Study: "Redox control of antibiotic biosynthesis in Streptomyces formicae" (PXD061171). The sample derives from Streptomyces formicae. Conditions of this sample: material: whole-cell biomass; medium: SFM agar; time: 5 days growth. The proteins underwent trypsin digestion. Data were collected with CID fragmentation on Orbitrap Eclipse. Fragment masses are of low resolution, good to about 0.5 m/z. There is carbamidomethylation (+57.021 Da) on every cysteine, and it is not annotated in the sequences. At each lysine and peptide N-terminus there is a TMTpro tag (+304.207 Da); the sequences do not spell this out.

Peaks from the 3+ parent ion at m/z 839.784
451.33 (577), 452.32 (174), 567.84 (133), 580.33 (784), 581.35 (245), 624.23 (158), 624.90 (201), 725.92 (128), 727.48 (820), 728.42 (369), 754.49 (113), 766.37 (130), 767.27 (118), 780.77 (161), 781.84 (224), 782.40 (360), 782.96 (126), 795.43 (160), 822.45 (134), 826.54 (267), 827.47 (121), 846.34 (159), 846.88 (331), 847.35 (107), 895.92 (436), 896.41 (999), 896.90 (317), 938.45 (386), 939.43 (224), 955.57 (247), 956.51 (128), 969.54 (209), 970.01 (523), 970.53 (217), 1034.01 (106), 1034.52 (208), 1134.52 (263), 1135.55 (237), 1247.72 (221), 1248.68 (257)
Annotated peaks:
- 451.33: y1 +K
- 580.33: y2 +E
- 727.48: y3 +F
- 826.54: y4 +V
- 955.57: y5 +E
- 766.37: b4
- 938.45: b6 +GD
- 1134.52: b8 +PV
- 567.84: b8++
- 1247.72: b9 +L
- 624.23: b9++
- 782.40: b12++ +SDI
- 846.88: b13++ +E
- 896.41: b14++ +V
- 969.54: b15++ +F
- 795.43: a5
- 1034.01: b16++ or y16++
- 581.35: y2 iso1
- 728.42: y3 iso1
- 827.47: y4 iso1
- 939.43: b6 iso1
- 956.51: y5 iso1
- 1135.55: b8 iso1
Assignment: FDQAGDPVLSDIEVFEK, 0.99
Formula: C102[13C]14H179N21[15N]4O36
Calculated mass: 2516.3296 Da
Matched intensity: 67%
Protein's organism: Streptomyces formicae
Observed mass: 2516.330 Da